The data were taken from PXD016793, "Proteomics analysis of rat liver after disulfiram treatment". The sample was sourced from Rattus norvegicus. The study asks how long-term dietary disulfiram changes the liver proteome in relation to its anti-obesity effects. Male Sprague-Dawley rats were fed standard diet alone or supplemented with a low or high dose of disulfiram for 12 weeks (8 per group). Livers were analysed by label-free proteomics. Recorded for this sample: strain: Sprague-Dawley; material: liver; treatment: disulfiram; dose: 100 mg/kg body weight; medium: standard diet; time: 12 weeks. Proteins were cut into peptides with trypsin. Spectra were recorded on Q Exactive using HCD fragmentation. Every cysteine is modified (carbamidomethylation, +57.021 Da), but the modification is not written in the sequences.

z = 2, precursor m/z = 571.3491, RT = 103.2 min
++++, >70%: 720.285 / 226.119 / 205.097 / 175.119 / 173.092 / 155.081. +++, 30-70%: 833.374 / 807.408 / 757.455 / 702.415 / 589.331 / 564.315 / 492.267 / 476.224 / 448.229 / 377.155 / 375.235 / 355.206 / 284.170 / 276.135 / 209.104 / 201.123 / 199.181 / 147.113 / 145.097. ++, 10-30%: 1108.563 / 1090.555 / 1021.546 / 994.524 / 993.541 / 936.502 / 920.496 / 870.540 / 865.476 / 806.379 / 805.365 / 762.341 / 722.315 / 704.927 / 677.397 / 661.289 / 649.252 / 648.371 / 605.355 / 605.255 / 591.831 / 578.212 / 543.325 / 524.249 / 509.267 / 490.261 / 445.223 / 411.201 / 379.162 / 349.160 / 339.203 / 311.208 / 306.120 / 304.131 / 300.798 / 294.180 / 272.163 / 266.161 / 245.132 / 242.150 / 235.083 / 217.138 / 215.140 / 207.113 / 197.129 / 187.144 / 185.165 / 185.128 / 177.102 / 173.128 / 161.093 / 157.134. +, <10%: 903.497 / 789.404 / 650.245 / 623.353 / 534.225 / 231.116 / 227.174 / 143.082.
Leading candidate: TAVLTITGIPR
How sure: 99%
Mods: none | Calculated mass: 1140.6867 Da | Mass error: -2.6 ppm | Backbone bonds with an ion: 6 of 10 | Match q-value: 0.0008 | Observed mass: 1140.684 Da | Order not fixed by the main ion series: T1-A2, L4-I6, T7-G8
Matched peaks:
ion	m/z
a2	145.097
b2-18	155.081
b2	173.092
y1	175.119
b3	272.163
y5	543.325
b8	757.455
b9	870.540
Further peaks fit a co-eluting peptide: FGAYIVDSLR (2+, m/z 570.81): b2 205.097, b3 276.135, y3 375.235, y4 490.261, y5 589.331, y6 702.415, y7 865.476, y9 993.541